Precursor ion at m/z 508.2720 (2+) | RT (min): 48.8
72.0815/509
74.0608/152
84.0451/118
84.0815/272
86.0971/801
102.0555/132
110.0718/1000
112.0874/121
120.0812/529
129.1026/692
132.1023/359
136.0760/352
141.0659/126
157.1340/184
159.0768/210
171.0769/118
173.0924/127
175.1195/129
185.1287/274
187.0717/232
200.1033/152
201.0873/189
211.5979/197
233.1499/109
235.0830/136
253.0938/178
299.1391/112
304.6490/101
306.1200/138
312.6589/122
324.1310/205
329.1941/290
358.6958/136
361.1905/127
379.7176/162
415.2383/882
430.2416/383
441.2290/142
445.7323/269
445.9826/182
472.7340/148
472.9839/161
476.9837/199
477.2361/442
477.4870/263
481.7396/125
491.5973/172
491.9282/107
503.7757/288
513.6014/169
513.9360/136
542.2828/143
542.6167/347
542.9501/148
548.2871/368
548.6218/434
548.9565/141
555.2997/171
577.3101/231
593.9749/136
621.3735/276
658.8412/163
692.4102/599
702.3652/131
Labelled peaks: 132.1023 [y1 +L] | 621.3735 [y5] | 692.4102 [y6 +A] | 415.2383 [y7(2+) +H] | 187.0717 [b2 +GE] | 324.1310 [b3 +H] | 304.6490 [b6(2+) +AGR] | 361.1905 [b7(2+) +I] | 306.1200 [b3-18] | 159.0768 [a2] | 84.0451 [Imm-E-18] | 86.0971 [Imm-L/I] | 102.0555 [Imm-E] | 110.0718 [Imm-H] | 112.0874 [Imm-R-17] | 136.0760 [Imm-Y]
Likeliest peptide: GEHAGRIYL
ID confidence: near certain, 99%
Error: +4.7 ppm
Bond coverage: 6 of 8
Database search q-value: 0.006
From protein: Enhancer of mRNA-decapping protein 3 (EDC3, Q96F86)
Location: 468-476
Species: Homo sapiens
Measured neutral mass: 1014.529 Da

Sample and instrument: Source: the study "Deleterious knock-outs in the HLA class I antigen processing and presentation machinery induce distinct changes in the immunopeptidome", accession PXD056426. Species of origin: Homo sapiens. Recorded for this sample: strain: HAP1; material: cultured cells; extract: HLA class I immunopeptides (W6/32 immunoprecipitation). The analysis was done without digesting the sample with a protease. The mass spectrometer used was Q Exactive HF, with HCD as the fragmentation method.